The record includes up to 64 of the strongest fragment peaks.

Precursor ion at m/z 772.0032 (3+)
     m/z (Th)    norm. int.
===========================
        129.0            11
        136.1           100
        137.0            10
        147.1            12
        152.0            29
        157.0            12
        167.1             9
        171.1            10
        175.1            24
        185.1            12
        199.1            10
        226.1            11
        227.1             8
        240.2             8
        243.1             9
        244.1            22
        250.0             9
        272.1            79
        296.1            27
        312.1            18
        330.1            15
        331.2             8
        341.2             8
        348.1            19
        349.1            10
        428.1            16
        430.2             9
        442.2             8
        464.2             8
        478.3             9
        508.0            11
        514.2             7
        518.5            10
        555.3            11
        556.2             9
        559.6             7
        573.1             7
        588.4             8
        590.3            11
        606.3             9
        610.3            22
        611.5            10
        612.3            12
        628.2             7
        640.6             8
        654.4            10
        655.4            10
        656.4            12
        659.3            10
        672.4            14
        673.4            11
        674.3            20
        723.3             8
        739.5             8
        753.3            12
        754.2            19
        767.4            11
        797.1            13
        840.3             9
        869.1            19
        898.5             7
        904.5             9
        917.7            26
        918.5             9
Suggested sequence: S[Phospho]EPSPGSSGGVMEQHLVQHDR [65%]; alternatively SEPS[Phospho]PGSSGGVMEQHLVQHDR [35%]
From protein: Potassium/sodium hyperpolarization-activated cyclic nucleotide-gated channel 3 (Hcn3, O88705)
Organism: Mus musculus
Precursor neutral mass: 2312.988 Da
Explained peaks (first sequence): 175.1 is y1, 199.1 is b2-H3PO4, 272.1 is y2-H2O, 296.1 is b3-H3PO4, 555.3 is y4, 654.4 is y5, 739.5 is precursor-H3PO4³⁺, 753.3 is y13²⁺, 767.4 is y6, 797.1 is y14²⁺, 840.3 is y15²⁺, 869.1 is y16²⁺, 904.5 is y7, 917.7 is y17²⁺

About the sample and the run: The sample was obtained from Mus musculus. MS used: Orbitrap Fusion Lumos. Fragment tolerance: 0.5 m/z.